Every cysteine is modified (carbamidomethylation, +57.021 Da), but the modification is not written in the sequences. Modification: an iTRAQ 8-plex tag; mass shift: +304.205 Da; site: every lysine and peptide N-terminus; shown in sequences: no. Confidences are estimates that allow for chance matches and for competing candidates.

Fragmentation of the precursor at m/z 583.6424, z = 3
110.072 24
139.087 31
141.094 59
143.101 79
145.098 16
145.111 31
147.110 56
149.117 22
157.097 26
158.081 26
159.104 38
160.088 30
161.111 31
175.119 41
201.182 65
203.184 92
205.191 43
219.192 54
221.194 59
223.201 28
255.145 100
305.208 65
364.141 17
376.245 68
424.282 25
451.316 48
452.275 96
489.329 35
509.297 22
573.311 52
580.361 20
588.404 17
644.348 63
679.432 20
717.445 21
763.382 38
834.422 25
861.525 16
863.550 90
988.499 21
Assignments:
175.119	y_1+
573.311	y_6+
644.348	y_7+
834.422	b_6+
988.499	b_8-H2O+
Candidate peptides:
* GQGSEAATVAGGQVGR: 0.90
PTMs: only the fixed ones
Calculated mass: 1747.9120 Da
Share of listed intensity explained: 12%
Backbone bonds with an ion: 4 of 15
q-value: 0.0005
Stretches of unproven order: G1-A6, A7-V9, G11-G15

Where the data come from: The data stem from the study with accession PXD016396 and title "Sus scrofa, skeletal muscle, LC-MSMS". The sample was taken from Sus scrofa domesticus. Sample conditions: run type: fraction series; strain: Duroc x Landrace x Large White crossbred; material: longissimus dorsi skeletal muscle; multiplexed diets: control (1.31% lysine), lysine deficiency (0.83% lysine), lysine rescue, pooled reference; fraction: 10. Digestion was done with trypsin. The peptide ions were fragmented by HCD; the mass spectrometer was Orbitrap Fusion.